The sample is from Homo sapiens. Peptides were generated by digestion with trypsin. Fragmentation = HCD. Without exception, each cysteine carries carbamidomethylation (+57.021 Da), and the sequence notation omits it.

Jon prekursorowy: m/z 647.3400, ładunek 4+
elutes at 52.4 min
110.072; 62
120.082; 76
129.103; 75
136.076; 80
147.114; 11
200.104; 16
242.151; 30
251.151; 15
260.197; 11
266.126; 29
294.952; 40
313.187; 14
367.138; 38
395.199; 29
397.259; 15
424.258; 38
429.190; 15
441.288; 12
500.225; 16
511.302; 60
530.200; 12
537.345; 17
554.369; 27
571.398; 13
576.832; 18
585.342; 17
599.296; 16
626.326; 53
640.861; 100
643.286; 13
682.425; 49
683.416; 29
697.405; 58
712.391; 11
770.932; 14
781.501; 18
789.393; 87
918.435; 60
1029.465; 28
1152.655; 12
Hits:
1) KLAQLQVAYHQLFQEYDNHIK (99%)
Modified residues: none | Chemical formula: C119H180N32O33 | Monoisotopic mass: 2585.3391 Da | Share of listed intensity explained: 90% | Bonds covered: 15 of 20
Annotation: {"y1": 147.114, "y2": 260.197, "y3": 397.259, "y4": 511.302, "y5": 626.326, "y6": 789.393, "y6^2": 395.199, "y7": 918.435, "b4": 441.288, "b5": 554.369, "b6": 682.425, "b7": 781.501, "b10": 1152.655, "b10^2": 576.832, "b11^2": 640.861, "b12^2": 697.405, "b13^2": 770.932, "y1-H2O": 129.103, "y8-NH3": 1029.465, "b4-NH3": 424.258, "b5-NH3": 537.345, "int AQ": 200.104, "int QL": 242.151, "int HI": 251.151, "int HQ": 266.126, "int LAQ": 313.187, "int DNH": 367.138, "int YHQ": 429.190, "int AYHQ": 500.225, "int YDNH": 530.200, "H immonium": 110.072, "F immonium": 120.082, "Y immonium": 136.076}